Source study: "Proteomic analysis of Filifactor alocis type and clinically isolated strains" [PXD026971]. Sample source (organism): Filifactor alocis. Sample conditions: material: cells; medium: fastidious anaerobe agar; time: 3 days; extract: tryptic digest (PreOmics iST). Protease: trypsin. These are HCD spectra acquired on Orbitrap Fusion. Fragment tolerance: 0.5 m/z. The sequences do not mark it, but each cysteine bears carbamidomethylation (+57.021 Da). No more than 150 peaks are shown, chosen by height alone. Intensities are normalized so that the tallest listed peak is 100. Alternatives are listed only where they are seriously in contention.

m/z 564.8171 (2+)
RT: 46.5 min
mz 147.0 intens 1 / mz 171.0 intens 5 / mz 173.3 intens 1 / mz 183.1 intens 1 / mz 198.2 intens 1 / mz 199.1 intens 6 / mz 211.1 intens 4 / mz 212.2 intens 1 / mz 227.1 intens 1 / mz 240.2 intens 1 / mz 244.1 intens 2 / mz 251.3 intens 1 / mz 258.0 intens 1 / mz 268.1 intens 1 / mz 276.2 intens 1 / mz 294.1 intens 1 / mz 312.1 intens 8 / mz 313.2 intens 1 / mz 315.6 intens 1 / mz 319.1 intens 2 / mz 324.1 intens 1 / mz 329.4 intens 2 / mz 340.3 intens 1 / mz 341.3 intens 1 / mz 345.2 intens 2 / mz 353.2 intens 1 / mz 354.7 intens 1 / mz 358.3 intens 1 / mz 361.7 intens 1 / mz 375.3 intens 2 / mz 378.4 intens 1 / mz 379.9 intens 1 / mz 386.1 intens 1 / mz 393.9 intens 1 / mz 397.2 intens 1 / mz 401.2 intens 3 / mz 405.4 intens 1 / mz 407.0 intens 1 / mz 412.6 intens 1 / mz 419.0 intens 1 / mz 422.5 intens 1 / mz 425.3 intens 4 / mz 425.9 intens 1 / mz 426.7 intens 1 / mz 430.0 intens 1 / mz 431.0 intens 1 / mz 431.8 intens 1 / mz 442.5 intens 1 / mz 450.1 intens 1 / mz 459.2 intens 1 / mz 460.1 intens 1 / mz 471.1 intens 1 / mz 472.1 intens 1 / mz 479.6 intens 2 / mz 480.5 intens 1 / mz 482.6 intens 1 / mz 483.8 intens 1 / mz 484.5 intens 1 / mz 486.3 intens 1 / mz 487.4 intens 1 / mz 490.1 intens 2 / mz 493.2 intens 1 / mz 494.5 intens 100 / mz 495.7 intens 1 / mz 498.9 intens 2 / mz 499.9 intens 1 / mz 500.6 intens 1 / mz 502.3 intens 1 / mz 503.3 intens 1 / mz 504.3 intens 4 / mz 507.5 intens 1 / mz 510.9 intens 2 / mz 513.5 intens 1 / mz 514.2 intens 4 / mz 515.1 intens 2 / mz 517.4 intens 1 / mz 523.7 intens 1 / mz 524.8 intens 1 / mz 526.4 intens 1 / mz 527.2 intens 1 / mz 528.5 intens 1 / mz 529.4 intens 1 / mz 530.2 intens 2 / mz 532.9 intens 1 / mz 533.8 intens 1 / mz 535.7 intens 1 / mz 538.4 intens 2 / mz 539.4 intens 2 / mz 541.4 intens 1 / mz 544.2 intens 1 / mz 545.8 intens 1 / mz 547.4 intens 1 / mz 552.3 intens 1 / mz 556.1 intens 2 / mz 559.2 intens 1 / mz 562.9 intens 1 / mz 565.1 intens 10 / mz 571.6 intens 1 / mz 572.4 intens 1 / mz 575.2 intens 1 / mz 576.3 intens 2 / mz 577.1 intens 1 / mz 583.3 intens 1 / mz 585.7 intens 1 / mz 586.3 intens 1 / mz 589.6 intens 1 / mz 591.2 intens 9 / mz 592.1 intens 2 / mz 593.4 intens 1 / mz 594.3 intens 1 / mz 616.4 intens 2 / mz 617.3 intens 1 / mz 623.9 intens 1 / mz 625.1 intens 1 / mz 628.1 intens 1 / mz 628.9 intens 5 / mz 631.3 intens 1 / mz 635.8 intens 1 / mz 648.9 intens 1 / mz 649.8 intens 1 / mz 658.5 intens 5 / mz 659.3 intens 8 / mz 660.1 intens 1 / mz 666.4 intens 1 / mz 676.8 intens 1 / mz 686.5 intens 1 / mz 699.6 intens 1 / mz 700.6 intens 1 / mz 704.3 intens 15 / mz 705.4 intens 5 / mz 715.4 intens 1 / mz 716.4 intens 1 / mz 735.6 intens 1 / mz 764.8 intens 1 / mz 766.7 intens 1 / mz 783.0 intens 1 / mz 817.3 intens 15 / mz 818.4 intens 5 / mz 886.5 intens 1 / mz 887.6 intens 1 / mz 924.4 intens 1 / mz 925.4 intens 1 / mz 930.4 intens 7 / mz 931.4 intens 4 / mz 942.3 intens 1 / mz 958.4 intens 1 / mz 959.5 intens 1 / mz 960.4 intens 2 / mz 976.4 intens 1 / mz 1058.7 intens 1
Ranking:
  TPLIISGQGDK | firm, 99%
Modified residues: none; Formula: C49H85N13O17; Monoisotopic mass: 1127.6186 Da; Error: +0.9 ppm; Share of listed intensity explained: 26%; Species: Filifactor alocis; Precursor neutral mass: 1127.620 Da; Residues whose order the peaks leave open: G7-K11
Labelled peaks: 504.3 is y5, 591.2 is y6, 704.3 is y7, 817.3 is y8, 930.4 is y9, 514.2 is y10 2+, 199.1 is b2, 312.1 is b3, 425.3 is b4, 171.0 is a2, 592.1 is y6 isotope, 705.4 is y7 isotope, 818.4 is y8 isotope, 931.4 is y9 isotope